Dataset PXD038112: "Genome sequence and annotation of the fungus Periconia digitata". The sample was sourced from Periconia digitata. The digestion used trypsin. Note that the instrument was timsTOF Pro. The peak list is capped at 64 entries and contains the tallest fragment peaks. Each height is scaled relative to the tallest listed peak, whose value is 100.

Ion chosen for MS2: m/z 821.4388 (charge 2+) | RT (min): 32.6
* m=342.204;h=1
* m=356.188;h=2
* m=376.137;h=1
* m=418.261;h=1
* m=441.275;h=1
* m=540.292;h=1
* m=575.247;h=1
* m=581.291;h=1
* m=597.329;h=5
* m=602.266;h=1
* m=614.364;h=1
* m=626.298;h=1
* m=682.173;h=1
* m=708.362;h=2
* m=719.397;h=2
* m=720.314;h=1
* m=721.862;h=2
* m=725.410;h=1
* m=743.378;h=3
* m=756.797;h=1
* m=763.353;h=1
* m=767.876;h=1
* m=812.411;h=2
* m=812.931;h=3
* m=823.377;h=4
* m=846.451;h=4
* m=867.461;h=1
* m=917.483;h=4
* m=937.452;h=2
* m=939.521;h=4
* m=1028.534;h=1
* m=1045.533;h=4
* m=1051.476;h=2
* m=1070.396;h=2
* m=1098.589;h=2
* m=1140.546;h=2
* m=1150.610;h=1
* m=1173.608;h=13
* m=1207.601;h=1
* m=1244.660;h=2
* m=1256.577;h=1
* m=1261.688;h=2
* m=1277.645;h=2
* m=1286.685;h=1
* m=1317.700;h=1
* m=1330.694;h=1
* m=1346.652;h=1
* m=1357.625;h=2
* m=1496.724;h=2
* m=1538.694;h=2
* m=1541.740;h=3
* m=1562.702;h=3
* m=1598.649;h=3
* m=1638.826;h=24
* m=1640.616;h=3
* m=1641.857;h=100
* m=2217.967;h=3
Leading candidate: VGQAIQQAAEEVASLK
Posterior probability: 90%
Modified residues: none
Precursor error: -6.3 ppm
Intensity explained: 60%
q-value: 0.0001
Observed mass: 1640.863 Da
Ion assignments:
* 418.261 = y4
* 846.451 = y8
* 917.483 = y9
* 1045.533 = y10
* 1173.608 = y11
* 1286.685 = y12
* 743.378 = y14 2+
* 356.188 = b4
* 597.329 = b6
* 867.461 = b9
* 708.362 = b7-NH3
* 1207.601 = b12-NH3
* 1277.645 = b13-H2O
* 812.931 = prec-NH3 2+
* 1641.857 = prec